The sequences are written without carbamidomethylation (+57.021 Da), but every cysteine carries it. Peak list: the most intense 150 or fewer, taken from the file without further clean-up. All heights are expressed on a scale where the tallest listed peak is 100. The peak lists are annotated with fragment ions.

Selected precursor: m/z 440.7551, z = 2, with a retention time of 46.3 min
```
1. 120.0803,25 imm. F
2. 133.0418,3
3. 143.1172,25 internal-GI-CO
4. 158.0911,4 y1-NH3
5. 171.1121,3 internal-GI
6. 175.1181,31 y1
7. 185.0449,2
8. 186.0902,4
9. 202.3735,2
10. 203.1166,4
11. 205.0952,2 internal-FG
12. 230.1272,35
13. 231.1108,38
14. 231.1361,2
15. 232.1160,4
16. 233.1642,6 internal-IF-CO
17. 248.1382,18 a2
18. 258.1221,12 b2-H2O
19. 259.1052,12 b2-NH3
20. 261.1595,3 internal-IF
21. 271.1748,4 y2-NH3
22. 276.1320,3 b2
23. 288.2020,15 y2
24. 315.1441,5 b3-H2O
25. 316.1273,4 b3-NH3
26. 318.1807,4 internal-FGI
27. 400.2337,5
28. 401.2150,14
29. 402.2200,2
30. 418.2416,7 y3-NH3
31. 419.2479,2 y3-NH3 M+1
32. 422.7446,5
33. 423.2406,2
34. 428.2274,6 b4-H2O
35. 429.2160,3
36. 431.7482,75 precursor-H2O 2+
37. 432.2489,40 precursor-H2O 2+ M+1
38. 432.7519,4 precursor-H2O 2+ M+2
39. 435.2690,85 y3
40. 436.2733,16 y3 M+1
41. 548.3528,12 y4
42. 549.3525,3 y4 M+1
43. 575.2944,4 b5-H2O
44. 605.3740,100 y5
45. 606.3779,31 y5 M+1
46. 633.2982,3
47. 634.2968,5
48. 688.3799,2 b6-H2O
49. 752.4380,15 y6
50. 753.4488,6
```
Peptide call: QFGIFIR
P(correct): 0.99
Mods: none; Formula: C43H65N11O9; Calculated monoisotopic mass: 879.4967 Da; Matched intensity: 81%; Bond coverage: 6 of 6; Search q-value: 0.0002; Protein: SEC7 domain-containing protein (agef-1, G5EFH7); Location: 1290-1296; Order not shown by the fragments: none

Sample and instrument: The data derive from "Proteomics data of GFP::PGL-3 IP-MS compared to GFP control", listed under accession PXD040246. Organism of origin: Caenorhabditis elegans. Digestion enzyme: trypsin. Recorded with HCD fragmentation (instrument: Orbitrap Exploris 480).